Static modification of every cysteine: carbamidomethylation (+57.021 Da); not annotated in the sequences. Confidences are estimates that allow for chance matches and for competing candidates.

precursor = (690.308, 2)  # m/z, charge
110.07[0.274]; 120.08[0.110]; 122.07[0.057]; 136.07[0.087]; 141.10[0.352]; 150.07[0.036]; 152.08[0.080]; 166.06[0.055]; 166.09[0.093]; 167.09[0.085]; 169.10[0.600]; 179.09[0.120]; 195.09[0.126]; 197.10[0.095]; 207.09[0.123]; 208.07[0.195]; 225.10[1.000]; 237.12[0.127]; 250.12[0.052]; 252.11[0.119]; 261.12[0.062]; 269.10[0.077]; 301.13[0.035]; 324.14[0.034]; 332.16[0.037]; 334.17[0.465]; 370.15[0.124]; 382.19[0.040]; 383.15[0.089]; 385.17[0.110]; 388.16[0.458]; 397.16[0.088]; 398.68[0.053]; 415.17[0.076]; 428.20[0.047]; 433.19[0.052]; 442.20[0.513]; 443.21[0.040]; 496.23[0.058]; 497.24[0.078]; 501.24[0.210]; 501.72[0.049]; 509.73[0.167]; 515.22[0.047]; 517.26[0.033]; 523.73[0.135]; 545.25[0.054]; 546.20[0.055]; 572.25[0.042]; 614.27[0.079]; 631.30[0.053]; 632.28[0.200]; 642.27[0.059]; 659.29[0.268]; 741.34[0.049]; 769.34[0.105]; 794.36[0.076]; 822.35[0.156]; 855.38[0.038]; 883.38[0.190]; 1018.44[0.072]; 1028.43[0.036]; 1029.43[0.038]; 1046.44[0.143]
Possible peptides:
#1 SHYLMHNYPAF (very strong)
Mods: none; Chemical formula: C65H86N16O16S; Monoisotopic mass: 1378.6128 Da; Share of listed intensity explained: 77%; Precursor neutral mass: 1378.601 Da
Peak annotations: 225.10 -> b_2, 169.10 -> internal PA, 442.20 -> b_7^2+, 334.17 -> y_3, 388.16 -> b_3, 141.10 -> internal PA-28, 110.07 -> imm H, 501.24 -> b_4, 632.28 -> b_5, 883.38 -> b_7, 1046.44 -> b_8, 523.73 -> b_8^2+, 237.12 -> y_2, 370.15 -> b_3-18, 207.09 -> b_2-18, 252.11 -> internal HN, 385.17 -> b_6^2+, 120.08 -> imm F, 769.34 -> b_6, 197.10 -> a_2, 166.09 -> y_1, 383.15 -> internal MHN, 136.07 -> imm Y, 614.27 -> b_5-18, 497.24 -> y_4, 269.10 -> internal MH, 415.17 -> internal HNY, 1018.44 -> a_8, 261.12 -> internal YP, 496.23 -> internal LMHN, 545.25 -> internal HYLM, 433.19 -> b_7-18^2+, 741.34 -> a_6, 515.22 -> b_8-17^2+, 572.25 -> b_9^2+, 382.19 -> internal LMH, 855.38 -> a_7, 1029.43 -> b_8-18 isotope, 332.16 -> internal YPA, 1028.43 -> b_8-18, 301.13 -> internal HY

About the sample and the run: The sample was prepared from Homo sapiens. The experiment used HCD for fragmentation.